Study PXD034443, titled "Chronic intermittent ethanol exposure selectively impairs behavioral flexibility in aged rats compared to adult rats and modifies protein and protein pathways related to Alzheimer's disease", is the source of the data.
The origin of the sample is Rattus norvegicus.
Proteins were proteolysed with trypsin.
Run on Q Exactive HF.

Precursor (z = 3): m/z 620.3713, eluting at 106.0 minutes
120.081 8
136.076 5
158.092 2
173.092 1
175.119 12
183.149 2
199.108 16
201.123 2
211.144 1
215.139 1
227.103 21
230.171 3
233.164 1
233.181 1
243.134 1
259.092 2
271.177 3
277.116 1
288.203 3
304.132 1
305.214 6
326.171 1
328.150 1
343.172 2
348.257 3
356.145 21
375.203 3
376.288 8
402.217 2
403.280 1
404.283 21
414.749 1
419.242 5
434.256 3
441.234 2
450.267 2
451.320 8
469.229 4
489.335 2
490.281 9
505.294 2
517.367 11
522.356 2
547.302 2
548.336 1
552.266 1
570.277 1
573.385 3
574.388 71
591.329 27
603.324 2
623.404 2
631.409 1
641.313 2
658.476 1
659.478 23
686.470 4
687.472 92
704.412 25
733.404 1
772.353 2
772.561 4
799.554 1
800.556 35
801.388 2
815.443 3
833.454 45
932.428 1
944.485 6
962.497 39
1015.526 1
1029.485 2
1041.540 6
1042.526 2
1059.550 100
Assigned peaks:
175.119	y1 +R
288.203	y2 +L
419.242	y3 +M
490.281	y4 +A
591.329	y5 +T
704.412	y6 +I
833.454	y7 +E
962.497	y8 +E
1059.550	y9 +P
404.283	b1 +(+304.21)-V
517.367	b2 +L
574.388	b3 +G
687.472	b4 +L
800.556	b5 +L
158.092	y1-NH3
271.177	y2-NH3
402.217	y3-NH3
815.443	y7-H2O
944.485	y8-H2O
1041.540	y9-H2O
1042.526	y9-NH3
376.288	a1
659.478	a4
772.561	a5
173.092	internal-TA
183.149	internal-LP-CO
199.108	internal-PE-CO
211.144	internal-LP
215.139	internal-IT
227.103	internal-PE
243.134	internal-EI
259.092	internal-EE
304.132	internal-TAM
356.145	internal-PEE
469.229	internal-LPEE
570.277	internal-PEEIT
641.313	internal-PEEITA
305.214	cleaved tag
Proposed peptides:
  (+304.21)-VLGLLPEEITAMLR | very high
Modified residues: a TMTpro tag on the N-terminus
Chemical formula: C78[13C]7H148N18[15N]2O23S
Bonds covered: 13 of 13
From protein: Myosin heavy chain 14 (Myh14, A0A8I6A9A3)
Protein positions: 358-371
Organism: Rattus norvegicus
Stretches of unproven order: none